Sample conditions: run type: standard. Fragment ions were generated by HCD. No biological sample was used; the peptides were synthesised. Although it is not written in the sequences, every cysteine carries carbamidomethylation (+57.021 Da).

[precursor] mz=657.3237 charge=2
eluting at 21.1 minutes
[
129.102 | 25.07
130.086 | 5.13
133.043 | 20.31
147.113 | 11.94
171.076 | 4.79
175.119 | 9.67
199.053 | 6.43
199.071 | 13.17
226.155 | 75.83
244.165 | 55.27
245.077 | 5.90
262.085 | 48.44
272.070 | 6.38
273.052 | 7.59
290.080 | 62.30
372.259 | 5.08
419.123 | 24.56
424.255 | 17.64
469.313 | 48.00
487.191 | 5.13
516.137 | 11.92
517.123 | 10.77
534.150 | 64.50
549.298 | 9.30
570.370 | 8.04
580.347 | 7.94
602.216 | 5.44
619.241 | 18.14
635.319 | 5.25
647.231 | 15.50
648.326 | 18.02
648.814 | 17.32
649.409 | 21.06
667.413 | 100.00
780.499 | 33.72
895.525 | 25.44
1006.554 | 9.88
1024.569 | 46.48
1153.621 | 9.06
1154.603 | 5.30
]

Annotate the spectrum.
[(147.11, "y1 +K"), (244.17, "y2 +P"), (372.26, "y3 +K"), (469.31, "y4 +P"), (667.41, "y6 +PT"), (780.50, "y7 +L"), (895.53, "y8 +D"), (1024.57, "y9 +E"), (290.08, "b2 +CE"), (419.12, "b3 +E"), (534.15, "b4 +D"), (647.23, "b5 +L"), (129.10, "y1-H2O"), (130.09, "y1-NH3"), (226.16, "y2-H2O"), (649.41, "y6-H2O"), (1006.55, "y9-H2O"), (272.07, "b2-H2O"), (516.14, "b4-H2O"), (133.04, "a1"), (262.09, "a2"), (619.24, "a5"), (648.81, "parent-NH3++"), (245.08, "int(ED)"), (424.26, "int(PTPK)")]

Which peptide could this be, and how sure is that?
CEEDLPTPKPK (confident, 99%)

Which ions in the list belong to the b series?
b2, b3, b4 and b5.

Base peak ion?
m/z 667.413 is due to y6, that is, the last 6 residues (PTPKPK), charge 1+.